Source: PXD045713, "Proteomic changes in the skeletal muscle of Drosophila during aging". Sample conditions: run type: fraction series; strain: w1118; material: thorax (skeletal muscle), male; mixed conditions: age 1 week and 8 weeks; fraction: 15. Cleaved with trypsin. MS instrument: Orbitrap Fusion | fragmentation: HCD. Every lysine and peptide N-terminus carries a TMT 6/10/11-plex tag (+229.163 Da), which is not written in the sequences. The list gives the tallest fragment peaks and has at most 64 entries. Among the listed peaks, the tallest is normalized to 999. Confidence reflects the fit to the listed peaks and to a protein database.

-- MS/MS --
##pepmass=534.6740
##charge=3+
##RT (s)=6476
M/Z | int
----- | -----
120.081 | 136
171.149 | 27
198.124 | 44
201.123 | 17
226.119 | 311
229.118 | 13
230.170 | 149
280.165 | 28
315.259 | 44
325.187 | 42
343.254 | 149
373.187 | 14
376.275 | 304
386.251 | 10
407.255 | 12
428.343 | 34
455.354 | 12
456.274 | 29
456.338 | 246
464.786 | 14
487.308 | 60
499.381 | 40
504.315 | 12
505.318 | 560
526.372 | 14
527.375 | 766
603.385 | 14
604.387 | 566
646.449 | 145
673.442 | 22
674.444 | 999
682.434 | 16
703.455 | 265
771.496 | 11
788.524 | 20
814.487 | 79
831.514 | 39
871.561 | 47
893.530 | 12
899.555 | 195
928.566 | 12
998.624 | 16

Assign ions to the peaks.
376.275 y1 +K, 505.318 y2 +E, 604.387 y3 +V, 703.455 y4 +V, 831.514 y5 +Q, 928.566 y6 +P, 464.786 y6++, 343.254 b1 +L, 456.338 b2 +I, 527.375 b3 +A, 674.444 b4 +F, 771.496 b5 +P, 899.555 b6 +Q, 998.624 b7 +V, 487.308 y2-H2O, 814.487 y5-NH3, 407.255 y5-H2O++, 456.274 y6-NH3++, 315.259 a1, 428.343 a2, 499.381 a3, 646.449 a4, 871.561 a6, 198.124 PQ-CO internal, 201.123 VE-CO internal, 226.119 PQ internal, 229.118 VE internal, 325.187 PQV internal, 373.187 FPQ internal, 120.081 imm F, 230.170 tag ion

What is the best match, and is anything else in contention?
#1 LIAFPQVVEK	0.99

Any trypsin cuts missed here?
No.

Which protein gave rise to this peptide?
ATPase ASNA1 homolog (CG1598, Q7JWD3), residues 161 to 170.